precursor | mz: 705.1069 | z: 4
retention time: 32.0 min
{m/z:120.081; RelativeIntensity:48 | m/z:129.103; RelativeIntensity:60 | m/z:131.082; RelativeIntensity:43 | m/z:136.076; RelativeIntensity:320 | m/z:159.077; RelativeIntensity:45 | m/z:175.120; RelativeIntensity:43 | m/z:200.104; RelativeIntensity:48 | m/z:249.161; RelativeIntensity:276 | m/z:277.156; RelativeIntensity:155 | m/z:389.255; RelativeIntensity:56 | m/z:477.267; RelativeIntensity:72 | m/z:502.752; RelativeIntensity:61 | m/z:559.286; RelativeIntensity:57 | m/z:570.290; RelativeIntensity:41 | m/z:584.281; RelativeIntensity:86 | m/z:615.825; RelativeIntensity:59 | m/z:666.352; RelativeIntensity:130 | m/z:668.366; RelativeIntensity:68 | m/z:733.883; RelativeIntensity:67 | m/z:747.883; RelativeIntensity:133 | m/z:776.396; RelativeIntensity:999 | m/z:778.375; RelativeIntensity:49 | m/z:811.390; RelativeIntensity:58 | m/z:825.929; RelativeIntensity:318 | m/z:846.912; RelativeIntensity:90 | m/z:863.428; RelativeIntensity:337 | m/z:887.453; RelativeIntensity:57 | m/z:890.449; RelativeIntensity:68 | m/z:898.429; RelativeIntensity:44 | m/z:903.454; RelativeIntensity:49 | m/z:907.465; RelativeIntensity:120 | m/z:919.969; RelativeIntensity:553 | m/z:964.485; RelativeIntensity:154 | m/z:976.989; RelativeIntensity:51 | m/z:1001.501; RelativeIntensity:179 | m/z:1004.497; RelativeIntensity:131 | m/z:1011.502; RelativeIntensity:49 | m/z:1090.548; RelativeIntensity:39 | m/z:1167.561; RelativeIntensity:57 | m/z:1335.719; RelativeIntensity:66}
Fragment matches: y_13++ (776.396), immonium Y (136.076), y_14++ (825.929), y_16++ (964.485), y_12++ (747.883), b_10 (1004.497), y_11++ (666.352), y_15++ (907.465), b_11++ (584.281), b_9 (890.449), b_10++ (502.752), y_10++ (615.825), y_9++ (559.286), b_11 (1167.561), y_3 (389.255), internal-AQ (200.104), b_2 (159.077), a_2 (131.082), y_1 (175.120)
Interpretation: ASPNHAQALNYVGYTLAEQERDLTR
Reliability: strong
Modified residues: none
Elemental formula: C121H189N37O41
Explained intensity: 55%
Cleavages seen: 11 of 24
Protein match: TPR domain protein (DVU_1583, Q72BQ1)
Location: 444-468

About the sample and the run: Species listed for the study: Nitratidesulfovibrio vulgaris str. Hildenborough and Methanococcus maripaludis S2. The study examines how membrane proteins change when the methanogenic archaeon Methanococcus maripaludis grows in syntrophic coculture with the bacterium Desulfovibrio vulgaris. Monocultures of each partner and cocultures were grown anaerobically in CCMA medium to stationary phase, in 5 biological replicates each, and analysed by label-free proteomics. Conditions of this sample: material: whole cells; medium: CCMA medium, anaerobic, 37 °C; time: stationary phase. The digesting enzyme was trypsin. Mass spectrometer Orbitrap Exploris 480, fragmentation HCD.